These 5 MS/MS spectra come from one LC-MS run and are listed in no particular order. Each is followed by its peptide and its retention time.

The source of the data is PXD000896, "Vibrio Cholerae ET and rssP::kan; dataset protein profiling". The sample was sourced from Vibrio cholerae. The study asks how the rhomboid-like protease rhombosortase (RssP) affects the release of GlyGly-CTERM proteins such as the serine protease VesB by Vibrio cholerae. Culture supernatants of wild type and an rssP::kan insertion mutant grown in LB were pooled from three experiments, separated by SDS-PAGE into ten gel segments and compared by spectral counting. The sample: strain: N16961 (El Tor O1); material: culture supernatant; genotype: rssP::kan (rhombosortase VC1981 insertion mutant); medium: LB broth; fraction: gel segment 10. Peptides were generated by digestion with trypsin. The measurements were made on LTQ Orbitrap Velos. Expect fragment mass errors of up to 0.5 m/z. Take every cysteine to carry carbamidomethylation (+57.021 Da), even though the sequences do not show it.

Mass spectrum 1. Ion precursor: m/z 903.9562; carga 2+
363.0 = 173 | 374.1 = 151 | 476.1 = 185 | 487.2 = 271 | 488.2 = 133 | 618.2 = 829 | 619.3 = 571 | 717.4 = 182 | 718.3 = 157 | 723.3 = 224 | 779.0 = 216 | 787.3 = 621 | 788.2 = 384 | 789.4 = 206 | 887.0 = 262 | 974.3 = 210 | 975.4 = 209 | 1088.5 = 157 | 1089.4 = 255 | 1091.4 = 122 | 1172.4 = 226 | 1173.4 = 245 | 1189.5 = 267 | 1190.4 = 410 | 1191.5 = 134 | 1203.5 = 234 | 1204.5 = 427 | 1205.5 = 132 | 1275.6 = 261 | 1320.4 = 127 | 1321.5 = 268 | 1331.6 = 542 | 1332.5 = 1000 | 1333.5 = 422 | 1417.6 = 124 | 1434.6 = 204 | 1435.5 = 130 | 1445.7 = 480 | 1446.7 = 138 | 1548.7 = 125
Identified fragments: y(3) +NIK = 374.1, y(4) +L = 487.2, y(5) +M = 618.2, y(6) +V = 717.4, y(9) +GEA = 974.3, y(10) +N = 1088.5, y(11) +D = 1203.5, y(13) +GA = 1331.6, y(14) 2+ +I = 723.3, y(15) 2+ +Q = 787.3, b(3) +SFQ = 363.0, b(4) +I = 476.1, b(12) = 1189.5, b(13) +M = 1320.4, b(12)-NH3 = 1172.4
Peptide call: SFQIGADNGEAVMLNIK
Est. probability: 0.99
Elution time: 22.2 minutes

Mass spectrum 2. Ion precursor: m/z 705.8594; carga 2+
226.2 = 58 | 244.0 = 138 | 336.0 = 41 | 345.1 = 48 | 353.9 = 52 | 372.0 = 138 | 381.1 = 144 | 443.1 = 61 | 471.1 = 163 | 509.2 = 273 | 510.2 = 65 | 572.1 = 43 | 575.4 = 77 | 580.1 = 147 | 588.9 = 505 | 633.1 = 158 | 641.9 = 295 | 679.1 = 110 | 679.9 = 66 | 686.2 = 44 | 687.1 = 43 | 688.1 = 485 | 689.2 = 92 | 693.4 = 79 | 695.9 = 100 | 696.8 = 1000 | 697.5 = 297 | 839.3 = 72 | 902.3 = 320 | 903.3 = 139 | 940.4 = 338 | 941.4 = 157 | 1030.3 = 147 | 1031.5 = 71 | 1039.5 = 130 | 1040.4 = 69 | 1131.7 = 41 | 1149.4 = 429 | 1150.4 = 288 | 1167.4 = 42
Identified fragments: y(2) +PK = 244.0, y(3) +H = 381.1, y(4) +K = 509.2, y(7) +NTD = 839.3, y(8) +T = 940.4, y(9) +V = 1039.5, y(10) 2+ +H = 588.9, b(3) +FSH = 372.0, b(4) +V = 471.1, b(5) +T = 572.1, b(6) +N = 686.2, b(8) +TD = 902.3, b(9) +K = 1030.3, b(10) +H = 1167.4, y(2)-H2O = 226.2, b(10)-H2O = 1149.4, a(4) = 443.1, precursor-H2O 2+ = 696.8, precursor-NH3 2+ = 697.5, y(4) 13C = 510.2, b(8) 13C = 903.3, y(8) 13C = 941.4, y(9) 13C = 1040.4
Peptide call: FSHVTNTDKHPK
Est. probability: 0.99
Elution time: 12.7 minutes

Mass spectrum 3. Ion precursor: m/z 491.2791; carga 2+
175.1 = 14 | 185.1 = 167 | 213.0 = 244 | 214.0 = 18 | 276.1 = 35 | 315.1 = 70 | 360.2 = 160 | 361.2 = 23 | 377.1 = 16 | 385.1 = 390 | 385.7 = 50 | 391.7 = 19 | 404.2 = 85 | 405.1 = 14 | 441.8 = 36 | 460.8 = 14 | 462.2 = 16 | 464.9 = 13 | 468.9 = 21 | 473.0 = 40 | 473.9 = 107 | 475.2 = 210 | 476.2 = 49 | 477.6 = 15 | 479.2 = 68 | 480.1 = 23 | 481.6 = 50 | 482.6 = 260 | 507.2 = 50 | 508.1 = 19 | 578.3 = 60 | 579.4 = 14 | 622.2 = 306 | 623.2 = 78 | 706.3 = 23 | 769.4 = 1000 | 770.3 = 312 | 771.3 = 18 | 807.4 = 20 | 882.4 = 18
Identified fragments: y(2) +TR = 276.1, y(3) +Q = 404.2, y(4) +A = 475.2, y(5) +F = 622.2, y(6) +F = 769.4, y(6) 2+ = 385.1, y(7) 2+ +L = 441.8, b(2) +VL = 213.0, b(3) +F = 360.2, b(4) +F = 507.2, b(5) +A = 578.3, b(6) +Q = 706.3, b(7) +T = 807.4, a(2) = 185.1, a(4) = 479.2, b(3) 13C = 361.2, y(3) 13C = 405.1, y(4) 13C = 476.2, b(4) 13C = 508.1, b(5) 13C = 579.4, y(5) 13C = 623.2, y(6) 13C = 770.3
Peptide call: VLFFAQTR
Est. probability: 0.99
Elution time: 21.5 minutes

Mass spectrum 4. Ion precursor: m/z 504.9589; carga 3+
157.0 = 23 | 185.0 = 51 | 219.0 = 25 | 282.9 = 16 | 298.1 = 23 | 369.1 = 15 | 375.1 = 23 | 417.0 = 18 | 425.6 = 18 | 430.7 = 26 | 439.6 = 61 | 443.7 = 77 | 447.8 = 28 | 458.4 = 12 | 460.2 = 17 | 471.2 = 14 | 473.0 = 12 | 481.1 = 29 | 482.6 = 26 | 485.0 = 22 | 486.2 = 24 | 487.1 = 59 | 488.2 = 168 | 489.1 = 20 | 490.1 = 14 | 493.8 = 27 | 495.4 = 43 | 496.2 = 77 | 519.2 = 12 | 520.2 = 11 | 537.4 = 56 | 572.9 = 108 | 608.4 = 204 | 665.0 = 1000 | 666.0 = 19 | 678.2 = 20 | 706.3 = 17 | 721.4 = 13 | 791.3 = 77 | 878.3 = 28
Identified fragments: y(9) 2+ = 537.4, y(10) 2+ +A = 572.9, y(11) 2+ +A = 608.4, y(12) 2+ +L = 665.0, b(2) +AL = 185.0, b(3) +L = 298.1, a(2) = 157.0
Peptide call: ALLAALQEIEKEGK
Est. probability: 0.99
Elution time: 22.1 minutes

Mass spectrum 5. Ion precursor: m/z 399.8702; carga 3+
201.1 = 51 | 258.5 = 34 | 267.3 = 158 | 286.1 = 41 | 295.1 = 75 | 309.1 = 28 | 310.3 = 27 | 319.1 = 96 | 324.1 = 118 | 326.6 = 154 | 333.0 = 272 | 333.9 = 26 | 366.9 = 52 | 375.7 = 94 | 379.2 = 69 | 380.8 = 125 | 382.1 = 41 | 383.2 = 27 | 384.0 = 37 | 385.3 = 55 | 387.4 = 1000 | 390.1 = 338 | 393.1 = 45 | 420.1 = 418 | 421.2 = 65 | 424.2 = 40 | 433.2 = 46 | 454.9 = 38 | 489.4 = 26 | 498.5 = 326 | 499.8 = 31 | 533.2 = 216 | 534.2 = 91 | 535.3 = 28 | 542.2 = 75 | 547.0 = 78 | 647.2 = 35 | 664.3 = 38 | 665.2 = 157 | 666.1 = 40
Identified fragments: y(4) = 420.1, y(5) +I = 533.2, y(5) 2+ = 267.3, y(6) +M = 664.3, b(6) = 665.2, b(7) 2+ +I = 390.1, b(7)-H2O 2+ = 380.8, y(4) 13C = 421.2, b(6) 13C = 666.1
Peptide call: CKSGTMISVSK
Est. probability: 0.99
Elution time: 15.2 minutes